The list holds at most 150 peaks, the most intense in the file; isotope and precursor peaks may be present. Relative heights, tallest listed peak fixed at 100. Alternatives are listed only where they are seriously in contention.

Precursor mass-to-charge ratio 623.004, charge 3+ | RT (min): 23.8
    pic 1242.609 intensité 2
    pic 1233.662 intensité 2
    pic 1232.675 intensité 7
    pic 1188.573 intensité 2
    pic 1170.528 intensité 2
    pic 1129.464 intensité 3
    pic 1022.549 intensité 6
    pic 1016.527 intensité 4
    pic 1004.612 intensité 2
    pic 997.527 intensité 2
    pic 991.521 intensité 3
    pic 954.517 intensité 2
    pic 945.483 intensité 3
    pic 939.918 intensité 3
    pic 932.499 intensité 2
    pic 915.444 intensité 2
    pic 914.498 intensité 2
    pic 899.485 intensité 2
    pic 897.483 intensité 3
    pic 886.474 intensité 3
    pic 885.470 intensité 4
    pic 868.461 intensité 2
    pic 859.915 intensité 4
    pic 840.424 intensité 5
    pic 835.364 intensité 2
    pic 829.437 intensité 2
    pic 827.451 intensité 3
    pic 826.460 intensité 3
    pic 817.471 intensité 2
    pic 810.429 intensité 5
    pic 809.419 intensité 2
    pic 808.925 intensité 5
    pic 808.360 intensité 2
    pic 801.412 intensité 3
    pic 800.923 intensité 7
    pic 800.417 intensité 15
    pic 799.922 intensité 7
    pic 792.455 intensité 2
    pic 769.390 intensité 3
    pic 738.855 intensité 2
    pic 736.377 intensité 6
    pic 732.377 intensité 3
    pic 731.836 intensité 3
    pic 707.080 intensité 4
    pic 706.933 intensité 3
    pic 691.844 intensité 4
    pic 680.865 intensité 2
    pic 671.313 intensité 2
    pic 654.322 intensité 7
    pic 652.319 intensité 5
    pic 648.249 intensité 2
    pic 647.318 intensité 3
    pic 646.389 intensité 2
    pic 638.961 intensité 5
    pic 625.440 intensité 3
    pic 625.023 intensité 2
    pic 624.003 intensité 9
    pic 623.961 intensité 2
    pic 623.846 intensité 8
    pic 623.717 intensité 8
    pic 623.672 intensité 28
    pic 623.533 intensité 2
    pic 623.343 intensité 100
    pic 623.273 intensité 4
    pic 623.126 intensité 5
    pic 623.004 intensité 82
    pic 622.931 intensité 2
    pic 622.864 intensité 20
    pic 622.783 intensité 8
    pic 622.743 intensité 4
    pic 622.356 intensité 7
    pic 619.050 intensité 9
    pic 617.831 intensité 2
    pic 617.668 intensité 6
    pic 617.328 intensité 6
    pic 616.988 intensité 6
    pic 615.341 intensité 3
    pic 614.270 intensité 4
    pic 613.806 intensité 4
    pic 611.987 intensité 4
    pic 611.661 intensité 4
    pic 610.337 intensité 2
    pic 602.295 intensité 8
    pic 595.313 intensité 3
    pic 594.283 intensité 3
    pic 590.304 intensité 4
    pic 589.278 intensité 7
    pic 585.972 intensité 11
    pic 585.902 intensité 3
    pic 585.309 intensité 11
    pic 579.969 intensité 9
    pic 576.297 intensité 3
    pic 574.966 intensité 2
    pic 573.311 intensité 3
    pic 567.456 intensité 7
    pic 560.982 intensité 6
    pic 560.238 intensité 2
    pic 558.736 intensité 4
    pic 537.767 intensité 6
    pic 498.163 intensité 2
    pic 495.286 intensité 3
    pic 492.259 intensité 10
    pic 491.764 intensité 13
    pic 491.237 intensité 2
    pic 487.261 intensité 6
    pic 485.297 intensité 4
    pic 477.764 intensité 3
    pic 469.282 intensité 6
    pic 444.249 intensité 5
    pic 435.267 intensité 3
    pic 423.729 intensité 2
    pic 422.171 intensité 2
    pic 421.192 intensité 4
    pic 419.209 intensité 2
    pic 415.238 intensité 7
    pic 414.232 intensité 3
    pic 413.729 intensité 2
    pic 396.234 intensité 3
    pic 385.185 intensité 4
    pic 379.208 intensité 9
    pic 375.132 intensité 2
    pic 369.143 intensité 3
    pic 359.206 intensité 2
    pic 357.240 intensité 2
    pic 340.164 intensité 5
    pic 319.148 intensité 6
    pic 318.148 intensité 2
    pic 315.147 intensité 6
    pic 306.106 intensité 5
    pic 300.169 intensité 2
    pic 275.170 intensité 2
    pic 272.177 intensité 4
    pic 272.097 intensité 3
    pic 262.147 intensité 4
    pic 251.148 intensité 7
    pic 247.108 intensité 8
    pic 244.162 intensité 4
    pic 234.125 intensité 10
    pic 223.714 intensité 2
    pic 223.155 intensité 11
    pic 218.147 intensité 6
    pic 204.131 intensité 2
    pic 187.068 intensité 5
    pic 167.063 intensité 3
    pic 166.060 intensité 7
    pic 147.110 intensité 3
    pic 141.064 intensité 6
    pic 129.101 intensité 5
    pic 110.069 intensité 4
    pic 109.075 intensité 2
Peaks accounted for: 110.069 (Imm-H); 129.101 (y1-H2O); 147.110 (y1); 218.147 (y2); 223.155 (a2); 251.148 (b2); 379.208 (b3); 414.232 (b7-H2O++); 491.764 (b8++); 585.309 (y15+++); 616.988 (precursor-H2O+++); 617.328 (precursor-H2O+++ isotope); 617.668 (precursor-H2O+++ 2nd isotope); 623.004 (precursor+++); 623.343 (precursor+++ isotope); 680.865 (y12++); 732.377 (b6); 736.377 (y13-NH3++); 799.922 (y14-H2O++); 800.417 (y14-NH3++); 800.923 (y14-NH3++ isotope); 808.925 (y14++); 827.451 (b7-H2O); 868.461 (y8-NH3); 885.470 (y8); 886.474 (y8 isotope); 1022.549 (y9); 1232.675 (y11)
Peptide call: LHQQQPLHPEWAALAK
Confidence: confident
Mods: none; Calculated mass: 1865.9901 Da; Matched intensity: 40%; Cleavages seen: 10 of 15; Source protein: Methylmalonyl-CoA mutase, mitochondrial (MMUT, P22033); Species: Homo sapiens; Measured neutral mass: 1865.990 Da; Termini: one end was not made by the enzyme; Residues whose order the peaks leave open: P9-L14

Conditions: The analysed material came from Homo sapiens. Proteomic effects of CRISPR/Cas9-mediated POR knockdown in the human hepatic cell line HepaRG were studied. Two independent POR knockdown lines were compared with a vector control line using label-free LC-MS/MS, with three biological replicates each. Sample details: strain: HepaRG; material: differentiated HepaRG cells; genotype: vector control. Protease: trypsin. Instrument: 6550 iFunnel Q-TOF LC/MS.